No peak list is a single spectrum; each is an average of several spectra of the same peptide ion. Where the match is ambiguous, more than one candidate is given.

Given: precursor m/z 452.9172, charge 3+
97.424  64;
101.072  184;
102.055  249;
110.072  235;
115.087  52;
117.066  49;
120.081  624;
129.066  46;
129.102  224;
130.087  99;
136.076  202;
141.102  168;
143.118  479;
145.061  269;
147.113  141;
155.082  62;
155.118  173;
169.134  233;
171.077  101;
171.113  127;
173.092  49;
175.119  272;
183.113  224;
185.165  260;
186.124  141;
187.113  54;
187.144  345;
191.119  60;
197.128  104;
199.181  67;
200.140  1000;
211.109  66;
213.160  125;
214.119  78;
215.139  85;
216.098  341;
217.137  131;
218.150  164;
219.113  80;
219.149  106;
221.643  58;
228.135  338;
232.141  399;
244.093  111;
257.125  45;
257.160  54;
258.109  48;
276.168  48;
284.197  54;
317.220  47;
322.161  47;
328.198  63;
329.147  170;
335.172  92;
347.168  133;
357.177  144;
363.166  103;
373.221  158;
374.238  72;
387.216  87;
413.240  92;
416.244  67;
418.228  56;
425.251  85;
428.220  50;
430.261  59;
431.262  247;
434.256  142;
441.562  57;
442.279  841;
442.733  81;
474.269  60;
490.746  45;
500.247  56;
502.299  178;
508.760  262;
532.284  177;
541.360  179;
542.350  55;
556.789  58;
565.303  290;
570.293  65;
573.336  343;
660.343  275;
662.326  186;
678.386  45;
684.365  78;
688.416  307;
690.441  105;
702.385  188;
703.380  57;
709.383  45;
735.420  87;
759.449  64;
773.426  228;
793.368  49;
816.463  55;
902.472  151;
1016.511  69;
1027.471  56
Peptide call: LVAEQ[Deamidated]IEAAGGVAK 0.90
Modified residues: deamidation on Q5
Formula: C59H101N15O21
Backbone bonds with an ion: 11 of 13
Assignments: 200.14 is y2-H2O; 573.34 is y7; 185.17 is a2; 102.06 is imm(E); 431.26 is y5; 129.10 is y1-H2O; 702.39 is y8; 502.30 is y6; 218.15 is y2; 147.11 is y1; 213.16 is b2; 130.09 is y1-NH3; 413.24 is b4; 684.37 is y8-H2O; 374.24 is y4; 703.38 is y8 M+1; 284.20 is b3; 317.22 is y3

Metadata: Organism: Escherichia coli. Frag. method: HCD.